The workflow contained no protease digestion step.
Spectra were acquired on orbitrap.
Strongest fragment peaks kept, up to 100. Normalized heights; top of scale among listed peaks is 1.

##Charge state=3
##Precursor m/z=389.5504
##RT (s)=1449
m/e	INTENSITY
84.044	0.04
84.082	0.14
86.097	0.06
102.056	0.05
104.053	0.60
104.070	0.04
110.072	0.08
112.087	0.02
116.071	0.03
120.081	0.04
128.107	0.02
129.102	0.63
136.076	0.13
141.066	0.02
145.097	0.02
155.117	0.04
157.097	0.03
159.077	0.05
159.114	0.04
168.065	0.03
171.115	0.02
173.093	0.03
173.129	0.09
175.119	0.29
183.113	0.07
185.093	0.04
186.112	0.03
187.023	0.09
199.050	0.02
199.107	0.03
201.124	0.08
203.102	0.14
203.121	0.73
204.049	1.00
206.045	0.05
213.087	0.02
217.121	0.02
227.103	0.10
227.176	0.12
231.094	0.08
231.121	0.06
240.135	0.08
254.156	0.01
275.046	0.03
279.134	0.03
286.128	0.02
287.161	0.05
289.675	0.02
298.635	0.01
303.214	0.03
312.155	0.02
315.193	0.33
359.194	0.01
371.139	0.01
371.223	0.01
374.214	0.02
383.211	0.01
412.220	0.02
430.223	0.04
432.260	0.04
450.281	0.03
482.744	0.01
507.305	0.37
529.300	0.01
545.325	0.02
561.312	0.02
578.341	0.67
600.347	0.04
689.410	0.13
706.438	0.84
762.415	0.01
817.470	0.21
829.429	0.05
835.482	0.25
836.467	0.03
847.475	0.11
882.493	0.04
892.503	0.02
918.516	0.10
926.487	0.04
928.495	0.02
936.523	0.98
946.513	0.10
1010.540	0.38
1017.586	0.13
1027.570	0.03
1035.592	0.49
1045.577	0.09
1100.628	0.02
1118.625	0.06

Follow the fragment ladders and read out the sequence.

From precursor m/z 389.5504 and charge 3+, the neutral mass comes to 1165.629 Da.

For the y series, read from the C-terminus and start from water plus a proton (19.018):
y1 175.119: +156.101 = R
y2 303.214: +128.095 = K
y3 450.281: +147.067 = F
y4 507.305: +57.024 = G
y5 578.341: +71.036 = A
y6 706.438: +128.097 = K
y7 835.482: +129.044 = E
y8 936.523: +101.041 = T
y9 1035.592: +99.069 = V
Step from the final y ion to the whole peptide (MH+): 131.04 = M

It matches MVTEKAGFKR, which is 1165.628 Da by calculation.

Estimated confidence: almost certain, 99%
Ion assignments: 936.523 is y8, 706.438 is y6, 203.121 is a2, 578.341 is y5, 104.053 is imm(M), 1035.592 is y9, 507.305 is y4, 175.119 is y1, 835.482 is y7, 817.470 is y7-H2O, 84.082 is imm(K-NH3), 689.410 is y6-NH3, 1017.586 is y9-H2O, 918.516 is y8-H2O, 173.129 is internal VT-CO, 201.124 is internal VT, 183.113 is internal VT-H2O, 102.056 is imm(E), 84.044 is imm(E-H2O), 120.081 is imm(F), 303.214 is y2, 450.281 is y3, 561.312 is y5-NH3, 112.087 is imm(R-NH3), 289.675 is y5++, 359.194 is internal TEK, 254.156 is y4++